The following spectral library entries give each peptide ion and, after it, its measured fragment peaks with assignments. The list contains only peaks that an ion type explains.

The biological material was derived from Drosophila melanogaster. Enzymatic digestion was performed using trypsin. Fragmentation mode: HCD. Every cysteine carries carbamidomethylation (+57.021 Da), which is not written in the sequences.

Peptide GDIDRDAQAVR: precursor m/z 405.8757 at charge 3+
m=101.072 i=230 Q immonium
m=143.118 i=109 AV-28 internal
m=145.061 i=409 a2
m=158.093 i=147 y1-17
m=159.077 i=66 DA-28 internal
m=171.113 i=60 AV internal
m=173.056 i=302 b2
m=175.120 i=788 y1
m=187.072 i=135 DA internal
m=257.161 i=59 y2-17
m=274.188 i=176 y2
m=328.199 i=83 y3-17
m=345.226 i=999 y3
m=387.163 i=60 DRD internal
m=399.715 i=69 y7-17^2+
m=408.229 i=270 y7^2+
m=456.258 i=135 y4-17
m=457.230 i=248 y8-17^2+
m=465.743 i=729 y8^2+
m=473.285 i=235 y4
m=500.248 i=111 DIDR internal
m=513.771 i=108 y9-17^2+
m=522.285 i=730 y9^2+
m=544.322 i=108 y5
m=571.286 i=57 y10-17^2+
m=641.337 i=45 y6-18
m=659.350 i=107 y6
m=672.296 i=87 b6
m=743.334 i=78 b7
m=913.451 i=57 y8-17
Confidence: 0.99

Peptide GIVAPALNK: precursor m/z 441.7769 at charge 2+
m=129.103 i=347 y1-18
m=130.087 i=118 y1-17
m=143.119 i=999 a2
m=147.113 i=235 y1
m=171.114 i=481 b2
m=240.135 i=55 APA internal
m=244.130 i=57 y2-17
m=261.157 i=192 y2
m=270.182 i=228 b3
m=271.669 i=182 y5^2+
m=282.182 i=90 PAL internal
m=339.204 i=51 VAPA internal
m=374.241 i=124 y3
m=381.251 i=122 IVAP internal
m=396.225 i=78 PALN internal
m=445.280 i=58 y4
m=525.304 i=51 y5-17
m=542.332 i=682 y5
m=613.370 i=338 y6
m=712.439 i=275 y7
Confidence: 0.99

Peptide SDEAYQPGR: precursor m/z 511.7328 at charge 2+
m=102.056 i=239 E immonium
m=136.076 i=360 Y immonium
m=158.093 i=182 y1-17
m=175.072 i=410 a2
m=175.120 i=233 y1
m=203.067 i=753 b2
m=316.115 i=176 DEA internal
m=329.194 i=999 y3
m=332.110 i=430 b3
m=385.136 i=102 b4-18
m=403.148 i=202 b4
m=439.241 i=149 y4-18
m=440.226 i=113 y4-17
m=457.252 i=386 y4
m=603.285 i=163 y5-17
m=620.317 i=998 y5
m=691.355 i=818 y6
m=820.399 i=478 y7
Confidence: 0.99

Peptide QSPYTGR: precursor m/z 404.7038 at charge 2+
m=101.072 i=157 a1
m=112.088 i=119 R-17 immonium
m=136.076 i=326 Y immonium
m=158.093 i=177 y1-17
m=175.120 i=593 y1
m=188.104 i=140 a2
m=198.088 i=285 b2-18
m=199.072 i=149 b2-17
m=216.099 i=115 b2
m=232.142 i=137 y2
m=297.157 i=265 y5^2+
m=333.190 i=336 y3
m=395.696 i=102 precursor-18^2+
m=496.253 i=305 y4
m=593.306 i=999 y5
Confidence: 0.99